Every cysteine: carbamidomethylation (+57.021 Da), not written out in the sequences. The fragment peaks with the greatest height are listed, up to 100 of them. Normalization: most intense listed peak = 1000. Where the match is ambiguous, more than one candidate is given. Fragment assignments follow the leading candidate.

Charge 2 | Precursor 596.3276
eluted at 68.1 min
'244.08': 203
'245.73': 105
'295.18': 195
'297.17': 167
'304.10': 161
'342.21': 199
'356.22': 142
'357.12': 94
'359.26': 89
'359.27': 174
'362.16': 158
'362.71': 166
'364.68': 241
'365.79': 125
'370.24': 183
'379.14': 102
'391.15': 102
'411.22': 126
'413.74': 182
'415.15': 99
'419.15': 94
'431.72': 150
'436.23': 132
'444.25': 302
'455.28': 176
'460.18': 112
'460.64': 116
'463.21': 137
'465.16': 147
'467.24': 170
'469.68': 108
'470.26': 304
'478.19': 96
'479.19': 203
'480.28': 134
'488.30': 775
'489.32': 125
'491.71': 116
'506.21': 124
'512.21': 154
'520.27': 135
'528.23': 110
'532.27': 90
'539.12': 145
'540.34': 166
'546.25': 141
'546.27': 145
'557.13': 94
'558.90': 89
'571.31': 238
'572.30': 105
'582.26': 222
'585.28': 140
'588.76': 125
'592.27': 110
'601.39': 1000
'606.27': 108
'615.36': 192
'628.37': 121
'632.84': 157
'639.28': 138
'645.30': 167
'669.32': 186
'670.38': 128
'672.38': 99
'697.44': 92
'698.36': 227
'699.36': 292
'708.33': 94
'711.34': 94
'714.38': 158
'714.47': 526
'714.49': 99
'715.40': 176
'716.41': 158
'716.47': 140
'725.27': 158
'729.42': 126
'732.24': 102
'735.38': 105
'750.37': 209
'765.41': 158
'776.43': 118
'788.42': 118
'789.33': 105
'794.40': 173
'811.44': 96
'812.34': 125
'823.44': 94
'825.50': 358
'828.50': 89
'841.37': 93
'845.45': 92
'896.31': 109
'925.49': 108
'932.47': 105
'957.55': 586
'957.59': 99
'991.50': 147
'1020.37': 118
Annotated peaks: 359.27 y3 +VLK, 488.30 y4 +E, 601.39 y5 +L, 714.47 y6 +I, 957.55 y8 +DQ, 478.19 b4, 932.47 b8, 697.44 y6-NH3, 825.50 y7-NH3, 460.18 b4-H2O, 356.22 int ILE, 470.26 int DQIL
Match: SFDQILEVLK
ID confidence: very strong
Modified residues: none
Mass error: -11.8 ppm
Explained intensity: 26%
Measured neutral mass: 1190.641 Da
Order not fixed by the main ion series: S1-F2, D3-Q4, L9-K10

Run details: Recorded for this sample: organism: Macaca fascicularis; material: sperm. Proteins were digested with trypsin. What were the spectra measured on? timsTOF Pro.